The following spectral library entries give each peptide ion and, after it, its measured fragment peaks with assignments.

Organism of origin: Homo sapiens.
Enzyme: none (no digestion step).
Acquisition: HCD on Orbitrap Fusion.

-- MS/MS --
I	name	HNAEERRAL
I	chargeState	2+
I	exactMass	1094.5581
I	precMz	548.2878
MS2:
83.0605; 3
84.0809; 2
86.0966; 3 <imm(L/I)>
93.0449; 3
93.1764; 2
98.6262; 2
110.0716; 100 <imm(H)>
112.1547; 2
115.0866; 2
115.1197; 2
119.6236; 2
129.1026; 3
137.0709; 2
137.0761; 2
138.0666; 2
140.1433; 2
153.1075; 2
155.0929; 3
155.3040; 2
162.4298; 2
164.1214; 2
173.4806; 10
175.1198; 2
180.8209; 2
186.0794; 2
186.0876; 4 <int. NA>
207.0886; 11
207.0987; 2
226.1563; 3
235.0836; 6 <b2-NH3>
241.0837; 2
252.1105; 14 <b2>
270.5650; 2
289.3630; 2
305.1374; 5 <b3-H2O>
306.1234; 2 <b3-NH3>
359.2422; 6 <y3>
378.1711; 2
391.2458; 2
402.2620; 2
438.7080; 2 <b7-NH3²⁺>
447.2228; 5 <b7²⁺>
452.1896; 4 <b4>
456.2275; 4
474.2278; 2 <b8-NH3²⁺>
479.7603; 3 <y8²⁺>
483.2328; 7
491.7474; 48
498.3168; 3 <y4-NH3>
507.9128; 2
515.3447; 8 <y4>
527.2780; 5
531.2644; 4
539.2831; 3 <parent-H2O²⁺>
539.7776; 33 <parent-NH3²⁺>
576.9919; 2
581.2355; 6 <b5>
600.3163; 2
615.1467; 2
627.3616; 4 <y5-NH3>
643.3109; 2
644.3870; 4 <y5>
689.4337; 2
697.3304; 2
714.3599; 5
756.3941; 2
773.4329; 2 <y6>
813.0029; 2
827.4413; 7 <y7-NH3>
828.3993; 4
844.4685; 3 <y7>
898.4773; 4
899.4692; 3
916.4905; 3
924.4670; 4
925.4556; 2
941.4858; 13 <y8-NH3>
958.5027; 3 <y8>
1101.4043; 2
Chance of being right: 99%

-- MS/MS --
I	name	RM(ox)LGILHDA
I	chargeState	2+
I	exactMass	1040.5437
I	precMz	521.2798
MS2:
83.0602; 2
84.0443; 2
84.0807; 5
86.0963; 38 <imm(L/I)>
87.0790; 2
91.0572; 5
101.0707; 2
110.0712; 100 <imm(H)>
112.0869; 2 <imm(R-NH3)>
120.0807; 3
122.0089; 2
129.1022; 5
132.1018; 3
157.1335; 38
166.0610; 2
167.0555; 16
168.0556; 3
169.0524; 4
173.4808; 5
181.1084; 2
185.1286; 24
187.1443; 2
205.0823; 3 <y2>
212.1030; 2
223.0640; 4
223.1193; 2
223.1554; 2
225.0427; 2
229.1543; 2
235.0828; 2
239.0950; 3
251.1506; 4
252.1093; 2
253.0933; 14
267.1084; 2
271.1042; 2
281.0512; 2
283.0309; 2
289.1040; 2
299.0621; 34
301.0597; 34
326.1467; 2
334.1254; 5
342.1410; 15 <y3>
344.9765; 2
346.9742; 6
355.1674; 6
359.0288; 2
361.0264; 6
366.1768; 3 <int. LHD>
381.1508; 2
384.1879; 4
387.2431; 2
393.2259; 3
405.2448; 2
410.2513; 5 <b4-CH4SO>
415.0374; 2
416.0381; 2
417.0354; 11
419.2425; 10 <b7²⁺>
429.6659; 21
435.2105; 2
440.7642; 2
444.7568; 10
453.7624; 2
455.2258; 3 <y4>
463.2050; 2
474.2495; 3 <b4>
476.7560; 17 <b8²⁺>
478.3155; 3
485.7612; 3
489.2804; 24 <parent-CH4SO²⁺>
495.3407; 17
498.2304; 3
505.1064; 15
506.3062; 2
512.2725; 2 <parent-H2O²⁺>
512.7234; 1
513.7681; 2
523.3355; 14 <b5-CH4SO>
559.3392; 8 <a5>
584.2073; 2
587.3341; 14 <b5>
591.3984; 3
592.2460; 3
608.4254; 35
612.2027; 2
612.2735; 2
619.3937; 2
636.4198; 35 <b6-CH4SO>
672.3626; 2
672.4230; 12 <a6>
692.3022; 2
700.4178; 38 <b6>
709.3269; 27
741.2460; 3
840.3140; 2
841.2976; 3
858.3232; 41
864.4606; 2
Chance of being right: 99%

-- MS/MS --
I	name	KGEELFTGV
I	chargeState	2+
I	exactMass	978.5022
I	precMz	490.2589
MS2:
84.0443; 22 <imm(E-H2O)>
84.0807; 59 <imm(K-NH3)>
86.0963; 100 <imm(L/I)>
101.0709; 15
101.1075; 4 <a1>
102.0550; 5 <imm(E)>
110.0712; 29
118.0862; 56 <y1>
120.0807; 54 <imm(F)>
129.1022; 72
131.0815; 3
132.1019; 25
136.0756; 15
143.1180; 8
146.5604; 4
146.5798; 7
146.5861; 5
146.5925; 8
146.5993; 19
146.6060; 25
146.6136; 49
146.6209; 21
146.6278; 19
146.6344; 8
146.6410; 5
146.6472; 5
146.6538; 4
146.6667; 4
157.0970; 6 <y2-H2O>
157.1335; 7
159.0765; 16
171.1129; 4
173.1285; 20
175.1078; 69 <y2>
185.1286; 5
187.0715; 8
187.1440; 4
195.1127; 3
197.1287; 9
197.1648; 5
201.1234; 9
219.1340; 5
242.1501; 27
243.1341; 20
249.1239; 4
251.1499; 4
252.1093; 8
260.1608; 14
276.1556; 24 <y3>
290.6641; 7
291.1206; 4
309.1310; 6
315.1663; 6 <b3>
316.1138; 5 <int. GEE>
320.1722; 4
338.1825; 8
347.2057; 6
361.2033; 4
363.1776; 4
369.7164; 6
373.2431; 3
380.2036; 5
381.1772; 4
394.2049; 5 <b7-H2O²⁺>
403.2094; 5 <b7²⁺>
408.1971; 4
408.7156; 4
411.2355; 6
416.7199; 7
422.7144; 13 <b8-H2O²⁺>
425.2329; 33
426.1988; 6 <b4-H2O>
444.2091; 9 <b4>
452.2260; 5
476.2610; 4
481.2535; 34 <parent-H2O²⁺>
482.2673; 10
487.5683; 4
509.2467; 14
521.2834; 5
529.2986; 6 <a5>
539.2832; 6 <b5-H2O>
557.2936; 29 <b5>
580.3199; 13
590.3065; 4
591.2858; 7
608.3155; 46
676.3671; 7 <a6>
685.3596; 6
693.4059; 5
703.3872; 4
704.3615; 47 <b6>
721.3986; 38
733.4446; 4
736.3718; 4
780.4361; 4
787.3971; 9 <b7-H2O>
805.4081; 67 <b7>
849.4557; 20
862.4298; 59 <b8>
Chance of being right: 99%

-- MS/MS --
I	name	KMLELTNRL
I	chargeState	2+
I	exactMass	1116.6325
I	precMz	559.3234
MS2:
84.0448; 3 <imm(E-H2O)>
84.0767; 3
84.0781; 4
84.0811; 100 <imm(K-NH3)>
86.0968; 36 <imm(L/I)>
87.0557; 2 <imm(N)>
95.3892; 3
101.0713; 2
101.1078; 8 <a1>
102.0554; 2 <imm(E)>
104.0533; 6 <imm(M)>
109.9491; 3
110.0718; 11
112.0874; 3 <imm(R-NH3)>
120.0814; 9
122.0968; 2
129.0946; 3
129.0972; 4
129.1030; 88
132.1026; 5 <y1>
136.0765; 13
138.0556; 4
141.1029; 2
167.1189; 11
172.1162; 2
173.4806; 7
175.1201; 3
177.1034; 2
180.1030; 7
184.1455; 4
195.1142; 2
197.1297; 2 <int. LT-H2O>
197.1661; 6
203.1405; 2
215.1226; 6
215.1405; 7 <int. LT>
216.0995; 2 <int. TN>
217.1384; 8 <int. ML-CO>
219.1348; 2
225.1072; 7
227.1774; 2
233.1665; 2
237.0992; 2
240.1360; 2
242.1342; 3 <b2-H2O>
243.1181; 5 <b2-NH3>
243.1357; 9 <int. LE>
245.1335; 4 <int. ML>
249.1615; 4
254.1269; 3
260.1446; 7 <b2>
267.1109; 2
271.1786; 4 <y2-NH3>
272.1374; 2
277.1564; 2
288.2049; 2 <y2>
297.2303; 2
338.1915; 2
355.1752; 3
355.2192; 4 <b3-H2O>
356.1585; 2
373.2298; 3 <b3>
374.1773; 6 <int. MLE>
385.2227; 3 <y3-NH3>
390.2131; 3
402.2489; 4 <y3>
428.7363; 4
457.7299; 2
484.2621; 2 <b4-H2O>
485.2840; 2 <y4-H2O>
486.2718; 3 <y4-NH3>
493.2738; 3
493.7807; 3 <b8²⁺>
500.2734; 2
502.2718; 2 <b4>
502.7854; 10
503.2970; 21 <y4>
514.2718; 4
550.8165; 9 <parent-NH3²⁺>
614.3273; 2
615.3594; 2 <b5>
616.3826; 27 <y5>
632.3416; 8
693.2988; 2
697.9248; 2
727.4161; 6 <y6-H2O>
728.4054; 3 <y6-NH3>
745.4258; 49 <y6>
792.4764; 2
840.4954; 2 <y7-H2O>
856.4652; 4
858.5109; 79 <y7>
876.4695; 13
898.4246; 2
899.4414; 2
914.4513; 4
972.5259; 2 <y8-NH3>
989.5526; 64 <y8>
999.5359; 4
1001.3635; 2
Chance of being right: 99%